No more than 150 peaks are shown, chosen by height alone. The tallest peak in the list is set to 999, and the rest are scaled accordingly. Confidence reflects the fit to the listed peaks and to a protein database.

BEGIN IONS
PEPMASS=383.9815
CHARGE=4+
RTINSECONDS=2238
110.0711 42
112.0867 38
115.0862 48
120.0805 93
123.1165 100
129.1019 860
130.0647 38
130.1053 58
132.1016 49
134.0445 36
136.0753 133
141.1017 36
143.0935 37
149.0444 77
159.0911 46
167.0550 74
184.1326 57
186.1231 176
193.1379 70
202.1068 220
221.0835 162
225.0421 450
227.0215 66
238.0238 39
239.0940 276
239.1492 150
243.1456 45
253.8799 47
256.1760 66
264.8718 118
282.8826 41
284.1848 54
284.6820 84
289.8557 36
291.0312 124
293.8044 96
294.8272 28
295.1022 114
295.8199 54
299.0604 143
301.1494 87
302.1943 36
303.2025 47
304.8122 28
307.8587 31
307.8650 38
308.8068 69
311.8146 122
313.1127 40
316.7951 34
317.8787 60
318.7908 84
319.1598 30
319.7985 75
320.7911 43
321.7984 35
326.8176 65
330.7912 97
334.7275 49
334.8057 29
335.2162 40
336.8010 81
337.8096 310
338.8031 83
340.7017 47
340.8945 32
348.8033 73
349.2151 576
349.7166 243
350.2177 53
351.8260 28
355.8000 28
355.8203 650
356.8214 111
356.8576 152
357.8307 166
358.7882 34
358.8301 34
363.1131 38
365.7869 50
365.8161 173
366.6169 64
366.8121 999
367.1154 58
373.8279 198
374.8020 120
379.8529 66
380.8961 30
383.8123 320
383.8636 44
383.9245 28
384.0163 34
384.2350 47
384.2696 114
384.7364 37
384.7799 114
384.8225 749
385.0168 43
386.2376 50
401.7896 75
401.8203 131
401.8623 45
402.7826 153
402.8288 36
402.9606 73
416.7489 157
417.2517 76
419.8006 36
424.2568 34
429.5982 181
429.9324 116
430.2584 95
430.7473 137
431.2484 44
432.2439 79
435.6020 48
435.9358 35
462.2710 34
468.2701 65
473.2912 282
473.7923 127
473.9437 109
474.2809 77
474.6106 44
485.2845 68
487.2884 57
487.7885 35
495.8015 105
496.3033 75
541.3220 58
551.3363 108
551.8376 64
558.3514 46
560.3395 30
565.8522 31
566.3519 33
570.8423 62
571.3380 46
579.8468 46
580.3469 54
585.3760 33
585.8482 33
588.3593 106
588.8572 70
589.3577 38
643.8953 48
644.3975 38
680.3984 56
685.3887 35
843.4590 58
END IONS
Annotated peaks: 132.10 y1, 432.24 y4, 560.34 y5, 256.18 b2, 541.32 b4, 349.22 b5++, 430.75 b6++, 487.29 b7++, 551.34 b8++, 579.85 b9++, 643.90 b10++, 429.60 b10+++, 239.15 b2-NH3, 120.08 b2-NH3++, 680.40 b5-NH3, 340.70 b5-NH3++, 843.46 b6-NH3, 570.84 b9-H2O++, 112.09 imm R-NH3, 136.08 imm Y, 159.09 imm W, 349.72 b5++ isotope, 350.22 b5++ 2nd isotope, 429.93 b10+++ isotope, 431.25 b6++ isotope, 487.79 b7++ isotope, 551.84 b8++ isotope, 580.35 b9++ isotope, 644.40 b10++ isotope
Assignment: VRVWRYLKGKDL
ID confidence: 0.99
Modified residues: none
Molecular formula: C72H117N21O16
Calculated mass: 1531.8987 Da
Mass error: -1.2 ppm
Matched intensity: 18%
Bonds covered: 9 of 11
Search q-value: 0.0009
Protein: Agrin (AGRN, O00468)
Location: 68-79
Protein's organism: Homo sapiens
Order not shown by the fragments: V1-R2, V3-W4

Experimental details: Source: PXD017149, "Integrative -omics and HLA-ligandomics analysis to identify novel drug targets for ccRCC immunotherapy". Organism of origin: Homo sapiens. HLA ligandomics of clear cell renal cell carcinoma tumors, paired non-tumor kidney tissue and benign tissues was used to find tumor-exclusive HLA-presented peptides. These were intersected with ccRCC-enriched pathway genes from transcriptomics to propose immunotherapy targets. Recorded for this sample: material: tumor tissue; clinical group: clear cell renal cell carcinoma; extract: HLA class II peptides (Tü39 and L243 immunoprecipitation). These are peptides measured without any protease digest. Spectra were recorded on LTQ Orbitrap using HCD fragmentation.